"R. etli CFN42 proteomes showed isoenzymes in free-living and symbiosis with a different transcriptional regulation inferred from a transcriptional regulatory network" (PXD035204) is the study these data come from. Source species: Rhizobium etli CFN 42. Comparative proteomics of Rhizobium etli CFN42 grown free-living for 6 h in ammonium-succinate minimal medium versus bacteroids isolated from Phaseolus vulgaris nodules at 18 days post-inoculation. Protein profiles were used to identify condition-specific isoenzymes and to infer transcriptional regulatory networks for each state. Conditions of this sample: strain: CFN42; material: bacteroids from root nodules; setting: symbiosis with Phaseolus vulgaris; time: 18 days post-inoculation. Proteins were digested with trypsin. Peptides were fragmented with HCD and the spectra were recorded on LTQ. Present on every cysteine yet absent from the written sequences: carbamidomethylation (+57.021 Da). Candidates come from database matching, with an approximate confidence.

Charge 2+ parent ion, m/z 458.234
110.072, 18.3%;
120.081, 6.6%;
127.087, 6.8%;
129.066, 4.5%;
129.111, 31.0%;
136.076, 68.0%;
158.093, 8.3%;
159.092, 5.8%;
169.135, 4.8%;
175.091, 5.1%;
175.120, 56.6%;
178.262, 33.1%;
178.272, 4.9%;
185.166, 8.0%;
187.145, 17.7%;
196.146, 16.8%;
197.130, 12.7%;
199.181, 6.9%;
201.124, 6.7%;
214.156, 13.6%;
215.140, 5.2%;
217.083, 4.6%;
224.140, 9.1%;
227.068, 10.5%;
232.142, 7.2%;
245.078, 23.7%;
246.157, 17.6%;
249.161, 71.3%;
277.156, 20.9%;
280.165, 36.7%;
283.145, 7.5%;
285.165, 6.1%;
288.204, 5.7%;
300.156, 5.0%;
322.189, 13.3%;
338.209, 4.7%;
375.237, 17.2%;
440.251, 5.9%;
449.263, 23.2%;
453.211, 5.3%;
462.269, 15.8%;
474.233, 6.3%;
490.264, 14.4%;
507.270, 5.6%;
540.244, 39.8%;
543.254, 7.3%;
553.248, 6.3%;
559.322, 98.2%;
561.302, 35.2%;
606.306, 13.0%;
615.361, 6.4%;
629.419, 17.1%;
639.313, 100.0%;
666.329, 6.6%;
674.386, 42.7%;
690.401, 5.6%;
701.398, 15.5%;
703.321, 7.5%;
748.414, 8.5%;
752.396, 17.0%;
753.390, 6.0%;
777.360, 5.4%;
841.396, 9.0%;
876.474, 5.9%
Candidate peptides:
#1 YLVSYDR (confidence 99%)
Formula: C42H62N10O13
Theoretical neutral mass: 914.4498 Da
Share of listed intensity explained: 34%
Taxon: Rhizobium etli
Neutral mass: 914.453 Da
Stretches of unproven order: Y5-D6
Peak annotations: 639.313 = y5, 249.161 = a2, 136.076 = Imm-Y, 175.120 = y1, 540.244 = y4, 277.156 = b2, 752.396 = y6, 158.093 = y1-NH3, 453.211 = y3